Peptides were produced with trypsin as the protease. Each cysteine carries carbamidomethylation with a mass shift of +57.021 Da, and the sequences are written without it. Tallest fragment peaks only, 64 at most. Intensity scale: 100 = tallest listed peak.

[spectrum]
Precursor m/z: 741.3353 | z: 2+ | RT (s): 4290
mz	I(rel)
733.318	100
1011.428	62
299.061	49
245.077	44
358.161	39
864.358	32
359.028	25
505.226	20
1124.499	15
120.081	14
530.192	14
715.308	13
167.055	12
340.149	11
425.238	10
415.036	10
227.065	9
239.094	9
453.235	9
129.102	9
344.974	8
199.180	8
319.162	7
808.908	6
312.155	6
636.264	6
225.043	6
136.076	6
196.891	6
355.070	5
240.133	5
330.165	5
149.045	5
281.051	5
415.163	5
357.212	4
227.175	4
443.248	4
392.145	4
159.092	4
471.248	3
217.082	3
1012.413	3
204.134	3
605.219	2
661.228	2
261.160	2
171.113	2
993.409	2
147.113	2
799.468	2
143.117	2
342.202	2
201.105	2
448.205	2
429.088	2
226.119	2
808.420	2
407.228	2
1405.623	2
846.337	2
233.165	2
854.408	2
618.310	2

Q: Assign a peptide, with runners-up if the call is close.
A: EDLIFMPMGEDGK (99%)

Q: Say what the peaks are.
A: 733.318 (y7), 1011.428 (y9), 245.077 (b2), 358.161 (b3), 864.358 (y8), 505.226 (y5), 120.081 (immonium F), 530.192 (int PMGED), 715.308 (y7-H2O), 340.149 (b3-H2O), 227.065 (b2-H2O), 453.235 (b4-H2O), 129.102 (y1-H2O), 199.180 (int LI-CO), 319.162 (y3), 636.264 (y6), 330.165 (a3), 415.163 (int PMGE), 227.175 (int LI), 443.248 (a4), 471.248 (b4), 217.082 (a2), 204.134 (y2), 261.160 (int IF), 993.409 (y9-H2O), 147.113 (y1), 342.202 (int DLI), 448.205 (y4), 233.165 (int IF-CO), 618.310 (b5)

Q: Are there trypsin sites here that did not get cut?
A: No site was missed.